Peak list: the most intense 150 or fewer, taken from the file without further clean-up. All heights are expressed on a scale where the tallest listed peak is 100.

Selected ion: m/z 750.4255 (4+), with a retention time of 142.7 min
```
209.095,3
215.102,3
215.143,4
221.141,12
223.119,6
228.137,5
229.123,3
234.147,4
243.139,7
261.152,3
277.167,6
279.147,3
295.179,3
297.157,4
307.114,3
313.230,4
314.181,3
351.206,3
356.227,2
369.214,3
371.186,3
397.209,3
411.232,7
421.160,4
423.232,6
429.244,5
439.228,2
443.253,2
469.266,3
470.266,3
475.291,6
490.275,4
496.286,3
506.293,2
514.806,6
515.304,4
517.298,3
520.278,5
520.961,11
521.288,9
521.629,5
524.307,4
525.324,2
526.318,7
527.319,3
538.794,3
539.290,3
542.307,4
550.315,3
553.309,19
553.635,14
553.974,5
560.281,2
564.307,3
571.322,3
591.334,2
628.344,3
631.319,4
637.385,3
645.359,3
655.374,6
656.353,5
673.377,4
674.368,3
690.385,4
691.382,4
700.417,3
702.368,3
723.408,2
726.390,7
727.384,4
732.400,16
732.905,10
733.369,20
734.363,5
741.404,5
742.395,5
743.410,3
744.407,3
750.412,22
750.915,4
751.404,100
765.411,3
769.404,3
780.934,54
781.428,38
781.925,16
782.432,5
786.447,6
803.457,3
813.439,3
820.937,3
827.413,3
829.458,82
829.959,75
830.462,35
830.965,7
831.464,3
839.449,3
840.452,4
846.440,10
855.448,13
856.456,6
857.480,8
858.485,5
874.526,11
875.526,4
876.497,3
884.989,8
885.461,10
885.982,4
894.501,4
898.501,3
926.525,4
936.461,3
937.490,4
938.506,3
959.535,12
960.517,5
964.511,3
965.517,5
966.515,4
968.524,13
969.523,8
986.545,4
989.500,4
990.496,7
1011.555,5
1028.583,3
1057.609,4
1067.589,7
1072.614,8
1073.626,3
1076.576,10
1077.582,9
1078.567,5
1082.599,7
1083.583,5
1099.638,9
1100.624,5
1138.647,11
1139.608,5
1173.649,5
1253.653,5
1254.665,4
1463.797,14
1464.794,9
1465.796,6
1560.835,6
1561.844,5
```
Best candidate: LGGIGQFLAK[+43.0058]AIEPPPLDAVIEAEHTLR (prob. 0.90)
Mods: carbamylation on K10
Molecular formula: C136H220N36O40
Bonds covered: 16 of 27
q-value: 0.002
From protein: ATP-dependent RNA helicase A (DHX9, Q08211)
Position in protein: 810-837
Taxon: Homo sapiens
Measured neutral mass: 2997.673 Da
Residues whose order the peaks leave open: L1-G3, I4-F7, I12-E13, P16-L17, A23-E24, H25-R28
Marked peaks: y4+ = 526.318, y6+ = 726.390, y7+ = 855.448, y8+ = 968.524, y9+ = 1067.589, y10+ = 1138.647, y11+ = 1253.653, y13+ = 1463.797, y13++ = 732.400, y14+ = 1560.835, y14++ = 780.934, y14+++ = 520.961, y15++ = 829.458, y15+++ = 553.309, b3+ = 228.137, b7+ = 673.377, b8+ = 786.447, b9+ = 857.480, b10+ = 1028.583, b10++ = 514.806, b11+ = 1099.638, b11++ = 550.315, b21++ = 1072.614, y13-H2O++ = 723.408, y15-NH3++ = 820.937, y16-H2O++ = 884.989, y16-NH3++ = 885.461, b7-H2O+ = 655.374, b7-NH3+ = 656.353, b9-NH3+ = 840.452, b10-NH3+ = 1011.555, b10-NH3++ = 506.293, b11-NH3+ = 1082.599, int(TL) = 215.143, int(PLDA) = 397.209, int(PPPLD) = 520.278, b10++ isotope = 515.304, y4+ isotope = 527.319, y13++ isotope = 732.905, y15++ isotope = 829.959, y15++ 2nd isotope = 830.462, y15++ 3rd isotope = 830.965, y7+ isotope = 856.456, b9+ isotope = 858.485, y8+ isotope = 969.523, y11+ isotope = 1254.665, y13+ isotope = 1464.794, y13+ 2nd isotope = 1465.796, y14+ isotope = 1561.844

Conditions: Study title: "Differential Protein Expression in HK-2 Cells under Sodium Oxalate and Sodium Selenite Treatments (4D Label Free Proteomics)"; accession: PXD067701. Sample from Homo sapiens. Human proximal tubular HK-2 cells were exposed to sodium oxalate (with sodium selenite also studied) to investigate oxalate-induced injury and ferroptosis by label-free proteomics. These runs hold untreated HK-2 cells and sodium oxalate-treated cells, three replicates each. Conditions of this sample: strain: HK-2; material: cells; treatment: sodium oxalate. Proteolysis was carried out with trypsin. Fragmentation: HCD; instrument: Q Exactive.